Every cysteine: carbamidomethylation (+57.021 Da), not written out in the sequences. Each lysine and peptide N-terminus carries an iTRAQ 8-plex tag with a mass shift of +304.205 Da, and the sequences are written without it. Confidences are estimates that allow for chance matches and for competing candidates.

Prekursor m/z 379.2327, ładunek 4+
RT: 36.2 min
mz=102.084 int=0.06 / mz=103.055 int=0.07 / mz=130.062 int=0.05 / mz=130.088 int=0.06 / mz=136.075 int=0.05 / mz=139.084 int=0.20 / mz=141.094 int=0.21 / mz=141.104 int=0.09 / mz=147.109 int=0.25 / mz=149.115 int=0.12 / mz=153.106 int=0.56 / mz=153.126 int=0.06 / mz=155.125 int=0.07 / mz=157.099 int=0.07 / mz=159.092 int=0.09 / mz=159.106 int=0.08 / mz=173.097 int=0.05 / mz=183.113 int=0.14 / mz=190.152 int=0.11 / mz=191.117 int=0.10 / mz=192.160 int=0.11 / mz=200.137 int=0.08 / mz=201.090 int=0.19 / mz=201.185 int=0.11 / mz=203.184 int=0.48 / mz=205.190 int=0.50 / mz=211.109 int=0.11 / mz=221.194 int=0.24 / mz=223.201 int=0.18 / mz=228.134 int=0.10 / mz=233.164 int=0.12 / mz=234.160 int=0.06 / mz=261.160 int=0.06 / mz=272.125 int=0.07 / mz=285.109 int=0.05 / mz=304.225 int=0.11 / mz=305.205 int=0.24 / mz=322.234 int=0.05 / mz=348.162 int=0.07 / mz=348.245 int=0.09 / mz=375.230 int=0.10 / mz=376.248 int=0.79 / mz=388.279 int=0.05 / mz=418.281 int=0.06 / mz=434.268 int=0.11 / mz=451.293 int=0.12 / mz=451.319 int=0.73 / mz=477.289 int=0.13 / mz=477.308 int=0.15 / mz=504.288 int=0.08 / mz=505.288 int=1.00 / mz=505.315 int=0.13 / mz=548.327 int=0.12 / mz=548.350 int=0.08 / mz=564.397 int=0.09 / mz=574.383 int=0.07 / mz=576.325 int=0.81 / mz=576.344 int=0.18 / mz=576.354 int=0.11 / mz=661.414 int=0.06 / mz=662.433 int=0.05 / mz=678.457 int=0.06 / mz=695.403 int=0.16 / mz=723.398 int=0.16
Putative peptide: AEAFINLK, 0.99
Modified residues: only the fixed ones | Monoisotopic mass: 1512.9125 Da | Error: -7.1 ppm | Matched intensity: 39% | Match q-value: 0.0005 | Taxon: Felis catus | Observed mass: 1512.902 Da
Matched peaks:
376.248: b1
451.319: y1
477.289: a2
505.288: b2
505.315: y6++
548.327: a3
564.397: y2
576.325: b3
661.414: y3-NH3
678.457: y3
695.403: a4
723.398: b4

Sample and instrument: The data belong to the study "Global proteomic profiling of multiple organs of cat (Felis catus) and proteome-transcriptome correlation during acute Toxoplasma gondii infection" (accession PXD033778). The sample was prepared from Felis catus. Sample conditions: time: 7 days post-infection. The proteins were cleaved with trypsin. Spectra from TripleTOF 5600.